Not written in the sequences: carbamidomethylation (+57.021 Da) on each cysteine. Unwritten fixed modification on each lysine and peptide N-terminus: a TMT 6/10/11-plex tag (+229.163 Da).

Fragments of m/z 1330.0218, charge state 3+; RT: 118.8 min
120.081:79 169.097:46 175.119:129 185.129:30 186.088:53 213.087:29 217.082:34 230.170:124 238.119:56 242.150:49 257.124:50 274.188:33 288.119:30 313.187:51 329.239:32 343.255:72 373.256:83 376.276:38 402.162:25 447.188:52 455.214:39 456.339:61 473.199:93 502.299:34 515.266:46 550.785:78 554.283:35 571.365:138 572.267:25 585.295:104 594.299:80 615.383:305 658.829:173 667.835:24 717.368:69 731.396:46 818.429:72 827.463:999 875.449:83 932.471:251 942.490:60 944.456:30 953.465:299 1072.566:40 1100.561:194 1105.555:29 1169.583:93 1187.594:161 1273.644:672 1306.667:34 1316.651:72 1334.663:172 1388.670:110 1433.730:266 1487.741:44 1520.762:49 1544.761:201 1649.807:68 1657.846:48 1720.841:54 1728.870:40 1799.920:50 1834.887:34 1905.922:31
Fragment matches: 175.119 = y1 +R, 274.188 = y2 +V, 373.256 = y3 +V, 502.299 = y4 +E, 615.383 = y5 +L, 827.463 = y7 +PD, 942.490 = y8 +D, 1105.555 = y9 +Y, 1273.644 = y11 +PA, 1388.670 = y12 +D, 1487.741 = y13 +V, 1544.761 = y14 +G, 1657.846 = y15 +I, 1728.870 = y16 +A, 1799.920 = y17 +A, 343.255 = b1 +I, 456.339 = b2 +L, 571.365 = b3 +D, 731.396 = b4 +C, 818.429 = b5 +S, 875.449 = b6 +G, 932.471 = b7 +G, 1100.561 = b9 +PA, 1187.594 = b10 +S, 1334.663 = b11 +F, 1433.730 = b12 +V, 1520.762 = b13 +S, 1649.807 = b14 +E, 1720.841 = b15 +A, 1834.887 = b16 +N, 1905.922 = b17 +A, 1169.583 = b10-H2O, 1316.651 = b11-H2O, 1072.566 = a9, 1306.667 = a11, 169.097 = int. PA, 185.129 = int. AL, 186.088 = int. AN, 213.087 = int. DP, 217.082 = int. SE, 242.150 = int. ALG, 257.124 = int. ANA, 288.119 = int. SEA, 313.187 = int. GIAA, 402.162 = int. SEAN, 447.188 = int. DPAY, 455.214 = int. PDLE, 554.283 = int. PDLEV, 120.081 = F immonium, 230.170 = intact tag
Best hit: ILDCSGGPASFVSEANALGIAAIGVDPAYDPDLEVVR 99%
Chemical formula: C173[13C]4H280N43[15N]O58S
Monoisotopic mass: 3987.0138 Da
Precursor error: +7.5 ppm
Explained intensity: 83%
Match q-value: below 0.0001
Residues the ladder does not order: P8-A9, L18-I20, P27-A28, P31-D32

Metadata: The material is from Synechococcus elongatus PCC 7942 = FACHB-805. Conditions of this sample: strain: PCC 7942; method: TMT labelling, nanoLC-MS/MS Q Exactive HF-X, HCD DDA; mixed conditions: uninduced, 2 h induced, 4 h induced degron system (3 replicates each). The proteins had been digested by trypsin.